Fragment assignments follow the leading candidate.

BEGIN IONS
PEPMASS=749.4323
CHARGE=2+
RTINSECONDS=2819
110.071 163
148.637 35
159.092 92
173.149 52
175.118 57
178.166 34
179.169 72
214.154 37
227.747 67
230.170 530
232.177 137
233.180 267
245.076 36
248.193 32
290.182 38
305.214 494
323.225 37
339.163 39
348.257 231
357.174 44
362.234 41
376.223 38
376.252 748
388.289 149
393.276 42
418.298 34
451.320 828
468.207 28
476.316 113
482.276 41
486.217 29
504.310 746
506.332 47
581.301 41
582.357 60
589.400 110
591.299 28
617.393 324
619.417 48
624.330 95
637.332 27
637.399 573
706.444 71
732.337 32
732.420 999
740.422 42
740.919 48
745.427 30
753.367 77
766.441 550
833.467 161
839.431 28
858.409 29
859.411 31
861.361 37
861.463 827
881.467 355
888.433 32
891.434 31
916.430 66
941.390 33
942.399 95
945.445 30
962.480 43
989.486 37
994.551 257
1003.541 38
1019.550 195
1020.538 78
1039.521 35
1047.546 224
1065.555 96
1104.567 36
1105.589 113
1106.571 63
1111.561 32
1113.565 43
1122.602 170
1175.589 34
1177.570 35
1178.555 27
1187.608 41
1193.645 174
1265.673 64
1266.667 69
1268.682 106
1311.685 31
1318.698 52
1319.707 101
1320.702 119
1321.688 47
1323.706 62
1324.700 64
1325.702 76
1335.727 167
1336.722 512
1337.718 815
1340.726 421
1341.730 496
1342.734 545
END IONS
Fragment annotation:
| m/z | ion |
|---|---|
| 451.320 | y_1 +K[+304.2071] |
| 637.399 | y_2 +W |
| 766.441 | y_3 +E |
| 881.467 | y_4 +D |
| 994.551 | y_5 +L |
| 1122.602 | y_6 +Q |
| 376.252 | b_1 +[+304.2071]-A |
| 504.310 | b_2 +Q |
| 617.393 | b_3 +L |
| 732.420 | b_4 +D |
| 861.463 | b_5 +E |
| 1047.546 | b_6 +W |
| 1105.589 | y_6-NH3 |
| 348.257 | a_1 |
| 476.316 | a_2 |
| 589.400 | a_3 |
| 833.467 | a_5 |
| 1019.550 | a_6 |
| 740.422 | prec-H2O^2 |
| 740.919 | prec-NH3^2 |
| 245.076 | int. DE |
| 357.174 | int. QLD |
| 486.217 | int. QLDE |
| 159.092 | immonium W |
| 305.214 | intact tag |
Putative peptide: [+304.2071]-AQLDEWK[+304.2071]
Confidence: very high
Modifications: a TMTpro tag on the N-terminus and a TMTpro tag on K7; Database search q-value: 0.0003; From protein: RNA-binding protein 25 (RBM25, P49756); Protein positions: 167-173; Protein's organism: Homo sapiens; Residues the ladder does not order: none
Probable second peptide in the scan: [+304.2071]-GFDEYMK[+304.2071], 2+, precursor 749.40. Ions: y_2 582.357, b_3 624.330, y_3 745.427, b_5 916.430, y_5 989.486

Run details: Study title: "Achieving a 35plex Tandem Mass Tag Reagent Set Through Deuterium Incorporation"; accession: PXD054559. Sample source (organism): Homo sapiens. Sample conditions: material: cells. Digest: trypsin. The fragmentation method was HCD.